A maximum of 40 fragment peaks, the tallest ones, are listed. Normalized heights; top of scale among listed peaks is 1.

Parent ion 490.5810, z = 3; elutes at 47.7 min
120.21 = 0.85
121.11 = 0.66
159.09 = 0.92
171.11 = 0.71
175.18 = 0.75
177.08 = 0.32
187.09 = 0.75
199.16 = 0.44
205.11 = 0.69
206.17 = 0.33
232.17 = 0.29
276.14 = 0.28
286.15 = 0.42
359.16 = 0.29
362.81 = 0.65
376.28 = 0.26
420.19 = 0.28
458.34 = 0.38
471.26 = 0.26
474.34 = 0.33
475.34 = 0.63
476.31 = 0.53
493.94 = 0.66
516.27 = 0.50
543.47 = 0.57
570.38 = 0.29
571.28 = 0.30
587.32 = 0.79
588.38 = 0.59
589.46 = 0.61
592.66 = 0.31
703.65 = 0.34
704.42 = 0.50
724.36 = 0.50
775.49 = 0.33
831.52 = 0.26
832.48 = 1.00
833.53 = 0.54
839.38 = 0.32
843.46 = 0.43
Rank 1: DAVVVFDHAFHGR [very high, 99%]
Share of listed intensity explained: 43%
Bond coverage: 10 of 12
Identified fragments:
y1: 175.18
y2: 232.17
y4: 516.27
y5: 587.32
y6: 724.36
y6^2: 362.81
y7: 839.38
y7^2: 420.19
y8^2: 493.94
y9^2: 543.47
b2: 187.09
b3: 286.15
y5-17: 570.38
a2: 159.09
immonium F: 120.21

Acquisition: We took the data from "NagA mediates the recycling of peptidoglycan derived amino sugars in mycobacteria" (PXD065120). Taxonomy: Mycolicibacterium smegmatis. Sample conditions: material: whole cells; medium: Middlebrook 7H9; time: mid-exponential phase (OD600 0.8); genotype: wild type. Enzymatic digestion was performed using trypsin. The instrument was Orbitrap Fusion. Fragment tolerance: 0.5 m/z.